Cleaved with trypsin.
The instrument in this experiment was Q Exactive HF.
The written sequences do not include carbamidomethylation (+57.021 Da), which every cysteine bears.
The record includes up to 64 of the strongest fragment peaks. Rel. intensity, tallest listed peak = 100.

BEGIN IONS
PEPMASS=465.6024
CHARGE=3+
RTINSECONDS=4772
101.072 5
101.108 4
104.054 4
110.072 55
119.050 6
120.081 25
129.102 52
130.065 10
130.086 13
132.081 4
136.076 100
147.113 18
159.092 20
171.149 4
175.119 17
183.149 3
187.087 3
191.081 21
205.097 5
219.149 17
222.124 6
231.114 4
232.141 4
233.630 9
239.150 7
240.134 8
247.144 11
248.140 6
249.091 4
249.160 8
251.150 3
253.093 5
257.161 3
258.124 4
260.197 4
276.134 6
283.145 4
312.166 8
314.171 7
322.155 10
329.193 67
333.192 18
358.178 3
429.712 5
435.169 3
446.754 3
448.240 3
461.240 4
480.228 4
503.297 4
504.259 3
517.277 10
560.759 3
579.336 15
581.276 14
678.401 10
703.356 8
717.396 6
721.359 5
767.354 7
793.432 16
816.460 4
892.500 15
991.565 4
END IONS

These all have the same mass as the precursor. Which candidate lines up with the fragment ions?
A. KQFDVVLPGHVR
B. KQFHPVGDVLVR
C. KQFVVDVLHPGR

KQFVVDVLHPGR, option C. For the b and y ions, the match counts are 5 for A, 3 for B and 14 for C.

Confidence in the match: 99%
Interpreted peaks:
mz,ion
175.12,y1
232.14,y2
329.19,y3
233.63,y4²⁺
579.34,y5
678.40,y6
793.43,y7
892.50,y8
446.75,y8²⁺
991.57,y9
257.16,b2
503.30,b4
717.40,b6
816.46,b7
312.17,y3-NH3
448.24,y4-H2O
239.15,b2-H2O
240.13,b2-NH3
120.08,b2-H2O²⁺
101.11,a1
314.17,internal VVD
461.24,internal FVVD
101.07,imm(Q)
110.07,imm(H)